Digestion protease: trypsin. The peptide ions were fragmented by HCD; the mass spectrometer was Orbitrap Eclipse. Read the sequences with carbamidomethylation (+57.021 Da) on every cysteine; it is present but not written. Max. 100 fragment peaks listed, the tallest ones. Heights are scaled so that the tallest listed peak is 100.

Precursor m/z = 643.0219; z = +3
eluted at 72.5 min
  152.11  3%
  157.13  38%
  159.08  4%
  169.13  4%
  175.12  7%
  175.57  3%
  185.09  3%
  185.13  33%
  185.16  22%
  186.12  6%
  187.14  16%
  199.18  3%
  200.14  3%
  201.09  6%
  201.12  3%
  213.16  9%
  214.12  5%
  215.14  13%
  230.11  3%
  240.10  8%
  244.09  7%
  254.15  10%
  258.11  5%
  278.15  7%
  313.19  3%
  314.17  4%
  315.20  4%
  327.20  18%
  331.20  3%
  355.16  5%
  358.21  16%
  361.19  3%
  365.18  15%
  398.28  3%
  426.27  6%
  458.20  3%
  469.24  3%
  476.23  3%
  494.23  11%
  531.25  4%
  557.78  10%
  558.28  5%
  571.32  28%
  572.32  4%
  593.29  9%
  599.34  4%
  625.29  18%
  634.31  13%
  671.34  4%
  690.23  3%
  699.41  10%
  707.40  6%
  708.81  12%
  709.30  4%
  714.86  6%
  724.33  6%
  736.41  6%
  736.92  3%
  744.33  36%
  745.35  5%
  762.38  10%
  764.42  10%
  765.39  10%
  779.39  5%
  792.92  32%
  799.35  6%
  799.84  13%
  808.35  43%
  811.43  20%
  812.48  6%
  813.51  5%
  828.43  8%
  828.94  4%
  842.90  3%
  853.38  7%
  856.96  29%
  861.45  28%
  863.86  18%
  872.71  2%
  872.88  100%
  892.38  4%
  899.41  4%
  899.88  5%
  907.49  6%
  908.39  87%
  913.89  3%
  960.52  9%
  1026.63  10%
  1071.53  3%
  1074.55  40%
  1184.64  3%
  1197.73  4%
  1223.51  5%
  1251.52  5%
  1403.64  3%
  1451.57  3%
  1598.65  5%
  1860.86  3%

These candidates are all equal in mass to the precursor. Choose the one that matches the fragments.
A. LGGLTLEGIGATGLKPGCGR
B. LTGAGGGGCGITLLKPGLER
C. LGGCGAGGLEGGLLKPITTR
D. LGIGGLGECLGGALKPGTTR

B (LTGAGGGGCGITLLKPGLER). Matched b and y ions by option: 2 for A, 11 for B, 2 for C and 2 for D.

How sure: 90%
Matched peaks:
175.12 y1 +R
571.32 y5
699.41 y6 +K
812.48 y7 +L
1026.63 y9 +TL
707.40 y13^2
764.42 y15^2 +GG
792.92 y16^2 +G
856.96 y18^2 +GA
907.49 y19^2 +T
215.14 b2 +LT
254.15 b3-H2O
187.14 a2
Probably co-isolated: LAEQAERYDEMVESMK (3+, m/z 643.63): b2 185.13, y2 278.15, b3 314.17, y3 365.18, y4 494.23, y5 593.29, y6 724.33, y7 853.38